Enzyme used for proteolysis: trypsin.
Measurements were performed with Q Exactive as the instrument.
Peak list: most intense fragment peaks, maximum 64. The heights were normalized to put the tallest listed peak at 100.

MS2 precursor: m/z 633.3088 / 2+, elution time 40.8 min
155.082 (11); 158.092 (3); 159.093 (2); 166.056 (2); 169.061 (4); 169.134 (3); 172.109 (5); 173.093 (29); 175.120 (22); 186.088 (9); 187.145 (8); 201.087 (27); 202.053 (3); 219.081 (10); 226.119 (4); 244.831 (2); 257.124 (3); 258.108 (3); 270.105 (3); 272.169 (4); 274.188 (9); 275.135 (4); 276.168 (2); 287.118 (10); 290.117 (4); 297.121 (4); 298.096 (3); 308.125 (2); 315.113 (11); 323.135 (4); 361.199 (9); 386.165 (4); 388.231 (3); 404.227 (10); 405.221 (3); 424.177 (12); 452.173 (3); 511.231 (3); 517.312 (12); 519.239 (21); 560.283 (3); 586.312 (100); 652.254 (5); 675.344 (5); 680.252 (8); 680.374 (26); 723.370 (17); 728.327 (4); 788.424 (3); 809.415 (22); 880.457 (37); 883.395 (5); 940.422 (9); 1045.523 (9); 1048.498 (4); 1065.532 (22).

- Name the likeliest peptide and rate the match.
  1. AEGQAEYLQTR, probability 0.99

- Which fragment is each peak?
  158.09 [y1-NH3]; 173.09 [a2]; 175.12 [y1]; 201.09 [b2]; 257.12 [internal GQA]; 258.11 [b3]; 276.17 [y2]; 386.17 [b4]; 404.23 [y3]; 517.31 [y4]; 680.37 [y5]; 809.42 [y6]; 880.46 [y7]; 1048.50 [y9-NH3]; 1065.53 [y9]